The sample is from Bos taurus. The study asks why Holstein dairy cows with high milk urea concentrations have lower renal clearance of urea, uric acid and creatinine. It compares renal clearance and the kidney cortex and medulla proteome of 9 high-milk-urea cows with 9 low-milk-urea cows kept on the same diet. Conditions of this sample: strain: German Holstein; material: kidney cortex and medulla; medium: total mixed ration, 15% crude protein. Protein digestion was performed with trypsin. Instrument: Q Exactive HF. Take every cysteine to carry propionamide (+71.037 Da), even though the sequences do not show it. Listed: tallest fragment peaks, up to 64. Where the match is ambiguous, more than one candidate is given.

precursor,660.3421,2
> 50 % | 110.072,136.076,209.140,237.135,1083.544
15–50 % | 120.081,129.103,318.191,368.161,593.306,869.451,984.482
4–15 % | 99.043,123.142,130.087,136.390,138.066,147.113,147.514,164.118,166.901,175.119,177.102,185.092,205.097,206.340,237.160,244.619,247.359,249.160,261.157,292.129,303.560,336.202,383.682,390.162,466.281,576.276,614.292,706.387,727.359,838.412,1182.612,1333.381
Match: HVVDYLPSYAR, 99%
Mods: none
Formula: C61H90N16O17
Precursor mass error: +2.0 ppm
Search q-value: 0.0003
Source protein: long-chain-fatty-acid--CoA ligase (SLC27A2, F1MQP2)
Residues the ladder does not order: P7-A10
Assigned peaks: 110.072: immonium H, 136.076: immonium Y, 175.119: y1, 185.092: internal-PS, 209.140: a2, 237.135: b2, 318.191: b3-H2O, 336.202: b3, 576.276: y5-NH3, 593.306: y5, 614.292: b5, 706.387: y6, 869.451: y7, 984.482: y8, 1083.544: y9, 1182.612: y10